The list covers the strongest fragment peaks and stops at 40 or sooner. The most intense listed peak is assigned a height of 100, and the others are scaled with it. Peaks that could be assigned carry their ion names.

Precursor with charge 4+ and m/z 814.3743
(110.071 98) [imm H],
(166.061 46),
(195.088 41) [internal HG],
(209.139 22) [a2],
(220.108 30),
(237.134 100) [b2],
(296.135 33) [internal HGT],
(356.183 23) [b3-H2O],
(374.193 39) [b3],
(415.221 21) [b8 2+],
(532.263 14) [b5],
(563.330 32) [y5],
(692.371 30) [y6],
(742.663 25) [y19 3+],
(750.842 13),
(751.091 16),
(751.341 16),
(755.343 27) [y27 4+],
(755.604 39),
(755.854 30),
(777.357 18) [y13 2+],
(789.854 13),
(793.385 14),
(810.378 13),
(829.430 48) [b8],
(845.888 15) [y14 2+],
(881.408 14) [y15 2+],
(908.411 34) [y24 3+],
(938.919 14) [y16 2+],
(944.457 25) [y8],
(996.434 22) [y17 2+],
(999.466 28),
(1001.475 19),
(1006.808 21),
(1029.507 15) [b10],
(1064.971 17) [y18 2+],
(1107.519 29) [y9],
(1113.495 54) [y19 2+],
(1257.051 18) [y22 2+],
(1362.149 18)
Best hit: VHHGTPLSEAPHDDAHGNFQYDHEAFLGR (99%)
PTMs: none
Molecular formula: C143H200N44O45
Calculated monoisotopic mass: 3253.4714 Da
Error: -1.0 ppm
Backbone bonds with an ion: 16 of 28
Source protein: Reticulocalbin-3 (Rcn3, Q8BH97)
Residues: 34-62
Taxon: Mus musculus
Precursor neutral mass: 3253.468 Da
Order taken from the database: V1-H2, G4-T5, P6-L7, E9-A10, G17-Q20, D22-H23, A25-R29

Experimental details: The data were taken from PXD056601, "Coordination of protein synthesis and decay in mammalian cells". Sampled organism(s): Mus musculus. For digestion, trypsin was used. The mass spectrometer used was Orbitrap Exploris 480, with HCD as the fragmentation method.